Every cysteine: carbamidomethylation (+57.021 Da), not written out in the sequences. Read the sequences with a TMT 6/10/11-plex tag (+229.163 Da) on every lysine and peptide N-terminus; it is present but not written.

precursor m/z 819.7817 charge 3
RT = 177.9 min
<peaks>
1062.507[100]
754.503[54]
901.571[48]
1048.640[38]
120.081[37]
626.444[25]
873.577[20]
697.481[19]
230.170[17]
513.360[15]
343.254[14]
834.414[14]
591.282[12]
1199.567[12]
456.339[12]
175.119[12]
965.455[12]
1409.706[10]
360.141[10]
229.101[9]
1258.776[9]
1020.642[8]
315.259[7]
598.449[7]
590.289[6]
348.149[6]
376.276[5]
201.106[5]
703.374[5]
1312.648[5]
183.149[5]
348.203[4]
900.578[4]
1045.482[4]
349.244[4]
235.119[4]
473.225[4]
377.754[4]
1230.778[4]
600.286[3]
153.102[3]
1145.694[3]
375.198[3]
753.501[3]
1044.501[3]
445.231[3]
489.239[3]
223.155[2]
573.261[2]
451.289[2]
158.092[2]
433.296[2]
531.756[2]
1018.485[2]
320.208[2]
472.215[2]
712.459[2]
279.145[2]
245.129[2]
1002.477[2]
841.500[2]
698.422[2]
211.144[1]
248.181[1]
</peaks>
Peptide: LLGLAGFFPLHPMMITNAER (prob. 99%)
Formula: C111[13C]4H182N27[15N]O27S2; Calculated mass: 2456.3275 Da; Precursor error: -1.7 ppm; Cleavages seen: 18 of 19; Organism: Homo sapiens; Observed mass: 2456.323 Da
Peak labels:
<peaks>
1062.507[100] = y9
754.503[54] = b6
901.571[48] = b7
1048.640[38] = b8
120.081[37] = Imm-F
626.444[25] = b4
873.577[20] = a7
697.481[19] = b5
230.170[17] = tag ion
513.360[15] = b3
343.254[14] = b1
834.414[14] = y7
591.282[12] = y10-H2O²⁺
1199.567[12] = y10
456.339[12] = b2
175.119[12] = y1
965.455[12] = y8
1409.706[10] = y12
360.141[10] = internal PMM
229.101[9] = internal PM
1258.776[9] = b10
1020.642[8] = a8
315.259[7] = a1
598.449[7] = a4
590.289[6] = y5
348.149[6] = unknown
376.276[5] = unknown
201.106[5] = internal PM-CO
703.374[5] = y6
1312.648[5] = y11
183.149[5] = internal PL-CO
348.203[4] = internal PLH
900.578[4] = unknown
1045.482[4] = y9-NH3
349.244[4] = unknown
235.119[4] = internal HP
473.225[4] = internal PMMI
377.754[4] = unknown
1230.778[4] = a10
600.286[3] = y10²⁺
153.102[3] = unknown
1145.694[3] = b9
375.198[3] = y3
753.501[3] = unknown
1044.501[3] = y9-H2O
445.231[3] = unknown
489.239[3] = y4
223.155[2] = unknown
573.261[2] = y5-NH3
451.289[2] = unknown
158.092[2] = y1-NH3
433.296[2] = unknown
531.756[2] = y9²⁺
1018.485[2] = unknown
320.208[2] = unknown
472.215[2] = y4-NH3
712.459[2] = unknown
279.145[2] = unknown
245.129[2] = internal FP
1002.477[2] = unknown
841.500[2] = unknown
698.422[2] = b11²⁺
211.144[1] = internal PL
248.181[1] = unknown
</peaks>

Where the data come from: Organism(s): Homo sapiens. Sample details: material: lung tissue; clinical group: never-smoker lung adenocarcinoma without EGFR or ALK alteration; extract: tryptic peptides, high-pH reversed-phase fraction, global proteome; fraction: 15. Proteolysis: trypsin. Fragmentation: HCD; instrument: Q Exactive.